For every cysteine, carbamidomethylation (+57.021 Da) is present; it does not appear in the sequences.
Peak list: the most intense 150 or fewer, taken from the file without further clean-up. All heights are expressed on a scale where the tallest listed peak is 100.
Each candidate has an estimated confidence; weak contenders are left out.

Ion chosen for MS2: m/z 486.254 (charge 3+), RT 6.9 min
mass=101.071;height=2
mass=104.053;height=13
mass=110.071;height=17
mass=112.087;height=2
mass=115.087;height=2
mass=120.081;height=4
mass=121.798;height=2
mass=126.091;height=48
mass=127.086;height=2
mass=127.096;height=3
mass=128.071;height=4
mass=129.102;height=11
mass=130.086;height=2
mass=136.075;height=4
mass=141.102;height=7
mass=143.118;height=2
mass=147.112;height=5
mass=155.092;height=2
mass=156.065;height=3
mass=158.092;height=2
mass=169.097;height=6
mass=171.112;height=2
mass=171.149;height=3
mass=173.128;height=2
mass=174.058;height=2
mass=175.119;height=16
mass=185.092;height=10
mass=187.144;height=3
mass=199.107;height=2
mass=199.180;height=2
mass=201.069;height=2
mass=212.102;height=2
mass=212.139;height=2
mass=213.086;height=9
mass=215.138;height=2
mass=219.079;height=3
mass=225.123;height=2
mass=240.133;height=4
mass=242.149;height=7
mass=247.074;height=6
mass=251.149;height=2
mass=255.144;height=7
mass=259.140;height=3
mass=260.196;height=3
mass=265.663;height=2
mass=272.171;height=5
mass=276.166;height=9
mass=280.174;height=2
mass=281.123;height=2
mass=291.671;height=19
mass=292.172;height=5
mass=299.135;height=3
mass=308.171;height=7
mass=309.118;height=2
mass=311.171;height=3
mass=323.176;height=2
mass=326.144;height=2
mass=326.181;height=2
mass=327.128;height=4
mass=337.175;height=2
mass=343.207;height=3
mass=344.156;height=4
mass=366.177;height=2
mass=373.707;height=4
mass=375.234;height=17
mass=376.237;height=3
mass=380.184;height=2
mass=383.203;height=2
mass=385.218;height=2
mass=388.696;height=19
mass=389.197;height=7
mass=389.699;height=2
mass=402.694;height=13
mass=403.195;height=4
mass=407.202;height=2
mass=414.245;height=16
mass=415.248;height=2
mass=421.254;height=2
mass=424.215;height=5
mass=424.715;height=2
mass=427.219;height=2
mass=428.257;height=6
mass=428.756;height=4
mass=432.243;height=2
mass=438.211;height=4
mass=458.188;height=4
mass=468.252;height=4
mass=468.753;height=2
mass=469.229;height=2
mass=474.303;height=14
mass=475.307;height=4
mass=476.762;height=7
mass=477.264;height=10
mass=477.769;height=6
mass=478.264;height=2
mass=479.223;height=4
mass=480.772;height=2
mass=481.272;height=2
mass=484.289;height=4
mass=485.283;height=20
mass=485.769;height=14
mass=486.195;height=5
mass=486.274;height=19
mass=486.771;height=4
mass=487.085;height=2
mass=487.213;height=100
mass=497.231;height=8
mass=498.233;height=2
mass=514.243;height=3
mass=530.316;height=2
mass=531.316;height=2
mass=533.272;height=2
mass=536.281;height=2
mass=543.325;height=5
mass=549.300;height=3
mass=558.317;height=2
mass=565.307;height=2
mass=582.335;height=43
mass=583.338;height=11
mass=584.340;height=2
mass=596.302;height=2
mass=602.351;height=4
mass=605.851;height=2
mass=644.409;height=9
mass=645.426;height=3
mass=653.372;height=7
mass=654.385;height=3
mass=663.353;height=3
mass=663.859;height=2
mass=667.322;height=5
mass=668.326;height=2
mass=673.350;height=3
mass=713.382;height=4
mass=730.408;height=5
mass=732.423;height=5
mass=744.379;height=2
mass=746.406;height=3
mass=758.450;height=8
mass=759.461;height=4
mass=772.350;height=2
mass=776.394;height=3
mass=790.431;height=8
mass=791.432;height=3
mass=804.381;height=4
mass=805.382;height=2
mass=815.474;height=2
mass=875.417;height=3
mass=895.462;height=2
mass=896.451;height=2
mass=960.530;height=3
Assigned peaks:
175.119: y1 +R
272.171: y2 +P
343.207: y3 +A
414.245: y4 +A
582.335: y6 +PA
291.671: y6 2+
653.372: y7 +A
790.431: y8 +H
960.530: y9 +K[Acetyl]
480.772: y9 2+
549.300: y10 2+ +H
663.353: y12 2+ +DL
247.074: b2 +MD
667.322: b5 +LHK[Acetyl]
804.381: b6 +H
402.694: b6 2+
875.417: b7 +A
438.211: b7 2+
158.092: y1-NH3
255.144: y2-NH3
326.181: y3-NH3
468.252: y5-NH3
565.307: y6-NH3
219.079: a2
240.133: int. APA
311.171: int. APAA
366.177: int. DLH
421.254: int. LHK[Acetyl]
536.281: int. DLHK[Acetyl]
558.317: int. LHK[Acetyl]H
104.053: imm(M)
110.071: imm(H)
112.087: imm(R-NH3)
126.091: imm(K(ac)-NH3)
143.118: imm(K(ac))
127.096: imm(K(ac)-NH3) 13C
292.172: y6 2+ 13C
403.195: b6 2+ 13C
415.248: y4 13C
481.272: y9 2+ 13C
583.338: y6 13C
584.340: y6 13C2
663.859: y12 2+ 13C
668.326: b5 13C
791.432: y8 13C
805.382: b6 13C
Sequence: MDLHK[Acetyl]HAPAAAPR
Estimated probability: 0.99
Backbone bonds with an ion: 11 of 12
Taxon: Streptomyces coelicolor
Observed mass: 1455.740 Da

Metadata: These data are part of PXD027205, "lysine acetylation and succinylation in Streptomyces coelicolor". The material is from Streptomyces coelicolor. Experimental condition: strain: M145; material: mycelium cells; medium: TSB with 50 mM glucose; time: log phase, 2 days. Digestion protease: trypsin. The instrument was Q Exactive HF-X, and the fragmentation method was HCD.